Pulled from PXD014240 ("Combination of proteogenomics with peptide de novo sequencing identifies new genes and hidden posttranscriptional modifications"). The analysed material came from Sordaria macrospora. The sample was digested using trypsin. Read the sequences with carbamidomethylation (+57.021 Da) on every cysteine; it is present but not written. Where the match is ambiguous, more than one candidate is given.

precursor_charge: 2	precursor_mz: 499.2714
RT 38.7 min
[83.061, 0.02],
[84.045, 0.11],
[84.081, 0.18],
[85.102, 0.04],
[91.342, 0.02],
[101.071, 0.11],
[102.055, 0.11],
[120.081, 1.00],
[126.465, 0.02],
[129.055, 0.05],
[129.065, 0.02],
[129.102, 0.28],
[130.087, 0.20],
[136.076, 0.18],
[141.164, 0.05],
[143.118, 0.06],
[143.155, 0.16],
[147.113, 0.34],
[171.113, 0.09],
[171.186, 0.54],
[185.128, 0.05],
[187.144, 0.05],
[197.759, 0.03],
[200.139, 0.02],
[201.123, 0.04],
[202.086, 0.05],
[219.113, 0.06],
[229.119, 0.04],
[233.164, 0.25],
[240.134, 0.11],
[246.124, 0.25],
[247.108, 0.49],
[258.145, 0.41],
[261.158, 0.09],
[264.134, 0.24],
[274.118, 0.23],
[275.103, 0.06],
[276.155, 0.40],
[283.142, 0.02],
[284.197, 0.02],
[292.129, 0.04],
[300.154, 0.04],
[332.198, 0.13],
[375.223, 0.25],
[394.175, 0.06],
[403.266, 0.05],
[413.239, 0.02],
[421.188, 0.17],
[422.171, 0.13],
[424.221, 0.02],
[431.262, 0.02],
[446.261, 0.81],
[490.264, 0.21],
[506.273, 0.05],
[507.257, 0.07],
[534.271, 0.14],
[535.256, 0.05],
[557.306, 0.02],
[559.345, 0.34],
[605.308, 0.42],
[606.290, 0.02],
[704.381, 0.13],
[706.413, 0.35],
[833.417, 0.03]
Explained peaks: 147.113 y1, 276.155 y2, 375.223 y3, 446.261 y4, 559.345 y5, 706.413 y6, 292.129 b2, 129.102 y1-H2O, 130.087 y1-NH3, 258.145 y2-H2O, 274.118 b2-H2O, 275.103 b2-NH3, 421.188 b3-H2O, 422.171 b3-NH3, 534.271 b4-H2O, 535.256 b4-NH3, 605.308 b5-H2O, 606.290 b5-NH3, 704.381 b6-H2O, 833.417 b7-H2O, 101.071 a1, 264.134 a2, 490.264 precursor-H2O++, 143.118 int(AV-CO), 171.113 int(AV), 185.128 int(IA), 201.123 int(VE-CO), 229.119 int(VE), 233.164 int(FI-CO), 261.158 int(FI), 284.197 int(IAV), 300.154 int(AVE), 332.198 int(FIA), 413.239 int(IAVE), 424.221 int(YFI), 431.262 int(FIAV), 84.045 immonium E-H2O, 84.081 immonium K-NH3, 102.055 immonium E, 120.081 immonium F, 136.076 immonium Y
Shortlist:
1. QYFIAVEK, probability 0.99
PTMs: none
Theoretical neutral mass: 996.5280 Da
Bonds covered: 6 of 7
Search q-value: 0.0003
From protein: RNA helicase (SMACR_03934, A0A8S9A2D7)
Protein's organism: Sordaria macrospora
Precursor neutral mass: 996.528 Da
Residues whose order the peaks leave open: Q1-Y2